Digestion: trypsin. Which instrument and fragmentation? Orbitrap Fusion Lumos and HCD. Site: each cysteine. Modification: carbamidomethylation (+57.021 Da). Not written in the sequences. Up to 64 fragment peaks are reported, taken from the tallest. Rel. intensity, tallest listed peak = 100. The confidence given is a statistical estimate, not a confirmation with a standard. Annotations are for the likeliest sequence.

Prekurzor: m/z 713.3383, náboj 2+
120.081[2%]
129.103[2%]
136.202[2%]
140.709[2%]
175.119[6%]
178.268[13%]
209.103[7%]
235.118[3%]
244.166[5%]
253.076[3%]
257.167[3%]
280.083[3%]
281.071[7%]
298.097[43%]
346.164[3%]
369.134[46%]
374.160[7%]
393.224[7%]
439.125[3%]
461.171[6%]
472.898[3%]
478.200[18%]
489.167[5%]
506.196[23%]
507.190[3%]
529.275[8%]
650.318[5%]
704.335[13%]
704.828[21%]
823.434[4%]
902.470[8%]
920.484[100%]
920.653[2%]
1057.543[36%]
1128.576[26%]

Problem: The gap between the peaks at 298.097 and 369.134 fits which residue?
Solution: The gap comes to 71.037. The residue that fits is alanine (A), residue mass 71.037.

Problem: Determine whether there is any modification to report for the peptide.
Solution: No modification to report.

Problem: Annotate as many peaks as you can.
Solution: imm(F) at 120.081, y1 at 175.119, int HA at 209.103, int HP at 235.118, b2-H2O at 280.083, b2 at 298.097, int HAH at 346.164, b3 at 369.134, y3 at 393.224, a4 at 478.200, b4 at 506.196, y9^2+ at 529.275, prec-H2O^2+ at 704.335, prec-NH3^2+ at 704.828, y7 at 823.434, y8-H2O at 902.470, y8 at 920.484, y9 at 1057.543, y10 at 1128.576

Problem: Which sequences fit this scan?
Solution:
1. CHAHPTLSEAFR, 0.99

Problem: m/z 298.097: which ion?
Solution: Peak m/z 298.097 -> b2: the first 2 residues (CH), charge 1+.

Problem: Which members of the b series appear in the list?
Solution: b2, b3 and b4.

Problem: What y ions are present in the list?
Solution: y1, y3, y7, y8, y9 and y10.

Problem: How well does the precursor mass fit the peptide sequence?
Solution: Theoretical m/z 713.3382; mass error +0.1 ppm.